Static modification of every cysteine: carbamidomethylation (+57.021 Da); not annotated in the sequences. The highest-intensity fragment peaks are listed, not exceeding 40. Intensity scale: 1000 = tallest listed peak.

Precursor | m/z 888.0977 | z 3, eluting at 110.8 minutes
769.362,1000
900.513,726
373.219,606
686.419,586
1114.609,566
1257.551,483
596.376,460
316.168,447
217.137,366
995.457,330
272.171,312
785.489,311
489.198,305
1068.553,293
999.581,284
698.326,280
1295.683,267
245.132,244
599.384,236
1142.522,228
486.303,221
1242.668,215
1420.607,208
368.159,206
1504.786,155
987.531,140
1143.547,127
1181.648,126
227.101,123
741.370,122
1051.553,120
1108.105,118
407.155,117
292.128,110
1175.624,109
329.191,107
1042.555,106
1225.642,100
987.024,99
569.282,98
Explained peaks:
PE internal 227.101
y(2)+ 272.171
YQ internal 292.128
y(3)+ 373.219
DYQ internal 407.155
y(4)+ 486.303
PEFD internal 489.198
b(5)+ 569.282
y(5)+ 599.384
y(6)+ 686.419
b(6)+ 698.326
a(7)+ 741.370
b(7)+ 769.362
y(7)+ 785.489
y(8)+ 900.513
b(9)+ 995.457
y(9)+ 999.581
y(10)+ 1114.609
b(10)+ 1142.522
y(11)-NH3+ 1225.642
y(11)+ 1242.668
b(11)+ 1257.551
b(12)+ 1420.607
Proposed peptide: HVGQFEAPEFDYQDVDVSLITPR
Chance of being right: 99%
Lower-ranked matches: none in contention
Modifications: none
Chemical formula: C120H176N30O39
Calculated monoisotopic mass: 2661.2711 Da
Backbone bonds with an ion: 16 of 22
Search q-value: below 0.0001
Protein: succinate dehydrogenase (sdhA, A0ABM5M012)
Residues: 553-575
Precursor neutral mass: 2661.271 Da

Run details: The biological source of the sample is Bacillus atrophaeus ATCC 9372. Sample details: strain: ATCC 9372; material: spores; extract: SDS-PAGE single band, trypsin digest. Proteins were subjected to digestion with trypsin. Data were collected on Q Exactive HF.